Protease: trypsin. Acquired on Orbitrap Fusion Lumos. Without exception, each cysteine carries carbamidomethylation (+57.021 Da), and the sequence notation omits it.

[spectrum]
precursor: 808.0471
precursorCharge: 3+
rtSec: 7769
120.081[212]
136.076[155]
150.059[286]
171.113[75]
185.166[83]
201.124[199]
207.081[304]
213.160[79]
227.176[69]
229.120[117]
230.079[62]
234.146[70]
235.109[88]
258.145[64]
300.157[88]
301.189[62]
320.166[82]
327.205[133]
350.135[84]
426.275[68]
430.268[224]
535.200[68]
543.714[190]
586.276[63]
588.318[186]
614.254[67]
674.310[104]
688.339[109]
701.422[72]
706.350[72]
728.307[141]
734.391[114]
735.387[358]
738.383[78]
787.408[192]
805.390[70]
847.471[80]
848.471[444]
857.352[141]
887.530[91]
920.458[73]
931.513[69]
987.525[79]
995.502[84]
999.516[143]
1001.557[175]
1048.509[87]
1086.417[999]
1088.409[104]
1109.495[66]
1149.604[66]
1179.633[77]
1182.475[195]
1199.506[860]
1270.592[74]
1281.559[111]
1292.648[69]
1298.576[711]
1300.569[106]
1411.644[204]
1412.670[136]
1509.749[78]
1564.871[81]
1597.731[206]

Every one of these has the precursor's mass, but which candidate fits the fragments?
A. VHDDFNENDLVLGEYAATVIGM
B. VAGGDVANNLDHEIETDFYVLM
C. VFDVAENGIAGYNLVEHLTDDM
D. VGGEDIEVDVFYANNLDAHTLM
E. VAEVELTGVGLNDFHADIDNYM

The peptide is VHDDFNENDLVLGEYAATVIGM (A). Matches among the b and y ions: 12 for A, 2 for B, 1 for C, 1 for D and 3 for E.

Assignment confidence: 99%
Fragment annotation: 120.08 imm F, 136.08 imm Y, 150.06 y1, 171.11 internal LG, 185.17 internal LV-CO, 201.12 internal TV, 207.08 y2, 213.16 internal LV, 229.12 internal DL, 230.08 internal ND, 235.11 internal YA, 300.16 internal LGE, 320.17 y3, 350.14 internal GEY, 535.20 b9-NH3(2+), 543.71 b9(2+), 614.25 b5, 728.31 b6, 857.35 b7, 1086.42 b9, 1182.48 b10-NH3, 1199.51 b10, 1281.56 b11-NH3, 1298.58 b11, 1411.64 b12, 1597.73 b14